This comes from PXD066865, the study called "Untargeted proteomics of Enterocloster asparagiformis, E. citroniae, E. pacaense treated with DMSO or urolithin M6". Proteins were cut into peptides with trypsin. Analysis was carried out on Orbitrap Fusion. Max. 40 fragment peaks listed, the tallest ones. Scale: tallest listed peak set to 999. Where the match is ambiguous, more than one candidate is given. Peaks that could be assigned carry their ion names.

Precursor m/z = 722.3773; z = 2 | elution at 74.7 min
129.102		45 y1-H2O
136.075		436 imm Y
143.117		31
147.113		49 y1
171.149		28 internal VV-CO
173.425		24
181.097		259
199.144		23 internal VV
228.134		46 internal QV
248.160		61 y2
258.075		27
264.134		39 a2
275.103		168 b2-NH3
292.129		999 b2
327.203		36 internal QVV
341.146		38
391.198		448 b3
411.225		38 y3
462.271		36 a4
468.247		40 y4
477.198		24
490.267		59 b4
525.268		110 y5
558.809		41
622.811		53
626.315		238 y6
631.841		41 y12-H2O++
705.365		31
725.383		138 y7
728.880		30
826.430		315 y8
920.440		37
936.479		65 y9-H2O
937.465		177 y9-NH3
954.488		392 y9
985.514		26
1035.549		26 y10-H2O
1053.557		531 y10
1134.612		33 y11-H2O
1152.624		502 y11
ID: YQVVQTVTGGYTK 0.99
Chemical formula: C65H102N16O21 | Share of listed intensity explained: 89% | Bond coverage: 11 of 12 | Source protein: Glucan-binding YG repeat protein (ABID13_002364, A0ABV2FXG7) | Location: 472-484 | Measured neutral mass: 1442.740 Da | Order not fixed by the main ion series: Y1-Q2